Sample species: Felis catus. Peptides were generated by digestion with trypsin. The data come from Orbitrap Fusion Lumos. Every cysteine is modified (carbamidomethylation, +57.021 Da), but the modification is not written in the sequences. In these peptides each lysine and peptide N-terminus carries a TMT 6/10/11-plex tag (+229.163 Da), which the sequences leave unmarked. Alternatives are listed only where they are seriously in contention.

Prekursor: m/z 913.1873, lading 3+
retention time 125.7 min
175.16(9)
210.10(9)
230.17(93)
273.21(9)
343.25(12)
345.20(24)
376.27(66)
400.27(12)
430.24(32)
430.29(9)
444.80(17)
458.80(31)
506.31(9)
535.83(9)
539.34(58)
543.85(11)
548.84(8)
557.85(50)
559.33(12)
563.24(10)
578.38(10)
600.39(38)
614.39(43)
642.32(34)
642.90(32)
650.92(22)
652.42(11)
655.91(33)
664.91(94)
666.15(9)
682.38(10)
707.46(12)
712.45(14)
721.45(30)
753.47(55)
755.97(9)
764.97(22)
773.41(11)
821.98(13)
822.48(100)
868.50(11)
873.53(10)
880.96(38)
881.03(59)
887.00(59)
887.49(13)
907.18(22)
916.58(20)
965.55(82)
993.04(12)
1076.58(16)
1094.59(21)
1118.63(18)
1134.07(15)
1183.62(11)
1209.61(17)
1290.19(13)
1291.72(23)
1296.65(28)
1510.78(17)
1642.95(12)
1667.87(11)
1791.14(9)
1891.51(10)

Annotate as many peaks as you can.
822.48 b11++ | 664.91 b8++ | 230.17 cleaved tag | 965.55 y6+ | 376.27 y1+ | 887.00 b12++ | 539.34 y2+ | 753.47 y4+ | 557.85 b6++ | 614.39 b7++ | 655.91 b8-H2O++ | 458.80 b4++ | 721.45 b9++ | 1296.65 y9+ | 345.20 b1+ | 907.18 prec-H2O+++ | 764.97 b10++ | 1094.59 y7+ | 916.58 b4+ | 1510.78 y11+ | 1209.61 y8+ | 1076.58 y7-H2O+ | 712.45 b9-H2O++ | 559.33 b3+ | 993.04 b14++ | 652.42 y3+ | 868.50 y5+ | 430.29 a2+ | 755.97 b10-H2O++ | 548.84 b6-H2O++

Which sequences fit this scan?
#1 DLTKPTITISDEPDTLYK	99%

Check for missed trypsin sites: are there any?
None were missed.

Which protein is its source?
Small ribosomal subunit protein uS10m (MRPS10, A0ABI7Z000), residues 57 to 74.

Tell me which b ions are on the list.
b1, b3, b4, b6, b7, b8, b9, b10, b11, b12 and b14.

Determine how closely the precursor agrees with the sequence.
m/z (calc) = 913.1875; error = -0.2 ppm.